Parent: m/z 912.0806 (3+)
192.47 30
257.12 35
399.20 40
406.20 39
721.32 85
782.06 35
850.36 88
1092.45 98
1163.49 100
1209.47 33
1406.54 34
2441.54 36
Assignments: 406.20 (y4) | 721.32 (y7) | 850.36 (y8) | 1092.45 (y10) | 1163.49 (y11) | 399.20 (b5) | 257.12 (int(AGQ))
Likeliest peptide: AAAGQAGAGGVGSSSSLNQANQEADESGSR
Assignment confidence: tentative
Observed mass: 2733.220 Da

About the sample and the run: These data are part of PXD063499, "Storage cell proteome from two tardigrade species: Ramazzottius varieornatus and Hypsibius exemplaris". The study covers Ramazzottius varieornatus and Hypsibius exemplaris. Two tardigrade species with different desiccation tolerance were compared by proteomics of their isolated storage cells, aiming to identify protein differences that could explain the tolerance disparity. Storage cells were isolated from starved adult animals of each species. The sample: material: storage cells; treatment: starved 48 h. Proteins were subjected to digestion with trypsin. Precursors were fragmented using HCD; instrument: Orbitrap Exploris 480.